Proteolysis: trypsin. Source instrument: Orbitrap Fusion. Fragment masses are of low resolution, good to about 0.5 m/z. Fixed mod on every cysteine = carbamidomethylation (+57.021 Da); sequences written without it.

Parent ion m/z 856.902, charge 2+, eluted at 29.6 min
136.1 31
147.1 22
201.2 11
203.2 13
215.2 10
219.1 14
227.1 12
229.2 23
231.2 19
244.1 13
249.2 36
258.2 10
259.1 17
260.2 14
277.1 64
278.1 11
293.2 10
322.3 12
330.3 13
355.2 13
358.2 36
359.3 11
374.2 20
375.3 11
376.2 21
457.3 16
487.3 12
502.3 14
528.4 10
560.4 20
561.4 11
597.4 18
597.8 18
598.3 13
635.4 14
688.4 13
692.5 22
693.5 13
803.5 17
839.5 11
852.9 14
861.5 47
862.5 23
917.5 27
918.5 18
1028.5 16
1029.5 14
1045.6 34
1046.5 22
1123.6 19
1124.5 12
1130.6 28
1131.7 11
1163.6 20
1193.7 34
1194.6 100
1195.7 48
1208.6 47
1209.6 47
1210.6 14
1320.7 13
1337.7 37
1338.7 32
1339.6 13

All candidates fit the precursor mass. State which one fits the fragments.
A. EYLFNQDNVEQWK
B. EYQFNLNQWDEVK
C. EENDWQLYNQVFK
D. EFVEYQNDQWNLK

D
Per candidate, the matched b and y ions number 6 for A, 5 for B, 4 for C and 13 for D.

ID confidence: 0.99
Fragment annotation: b2 = 277.1, y9 = 1208.6, y10 = 1337.7, a2 = 249.2, b3-H2O = 358.2, y8 = 1045.6, y10 13C = 1338.7, immonium Y = 136.1, y7 = 917.5, y8 13C = 1046.5, y1 = 147.1, b3 = 376.2, y3 = 374.2, y4 = 560.4, y7 13C = 918.5, b2-H2O = 259.1, y6 = 803.5, y8-NH3 = 1028.5, y10-NH3 = 1320.7, y5 = 688.4, b4-H2O = 487.3, b3-H2O 13C = 359.3